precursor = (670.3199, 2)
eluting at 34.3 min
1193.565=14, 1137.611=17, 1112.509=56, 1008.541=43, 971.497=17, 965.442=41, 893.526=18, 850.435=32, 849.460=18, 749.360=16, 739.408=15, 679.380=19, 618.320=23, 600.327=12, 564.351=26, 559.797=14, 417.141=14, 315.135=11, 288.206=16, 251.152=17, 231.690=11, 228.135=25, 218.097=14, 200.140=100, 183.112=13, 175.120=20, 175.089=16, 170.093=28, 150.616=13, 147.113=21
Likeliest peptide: NLFDTMSNELR [99%]
PTMs: none; Molecular formula: C56H90N16O20S; Theoretical neutral mass: 1338.6238 Da; Precursor error: +1.1 ppm; Matched intensity: 42%; Bond coverage: 6 of 10; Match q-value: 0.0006; Precursor neutral mass: 1338.625 Da; Order not shown by the fragments: N1-L2, D4-T5, S7-E9
Assignments: [(175.120, "y1"), (288.206, "y2"), (618.320, "y5"), (749.360, "y6"), (965.442, "y8"), (1112.509, "y9"), (228.135, "b2"), (200.140, "a2")]

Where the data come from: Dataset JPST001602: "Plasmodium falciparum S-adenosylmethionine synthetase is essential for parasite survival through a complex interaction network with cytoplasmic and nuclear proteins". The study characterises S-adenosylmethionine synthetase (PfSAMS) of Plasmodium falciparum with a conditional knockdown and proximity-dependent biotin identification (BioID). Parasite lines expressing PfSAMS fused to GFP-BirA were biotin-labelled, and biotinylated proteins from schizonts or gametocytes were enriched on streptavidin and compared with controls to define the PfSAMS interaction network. Sample details: organism: Plasmodium falciparum; strain: NF54; extract: streptavidin pull-down of biotinylated proteins; method: nanoLC-MS/MS Orbitrap Exploris 480 DDA positive mode. Proteolysis: trypsin. Fragmentation was carried out by HCD.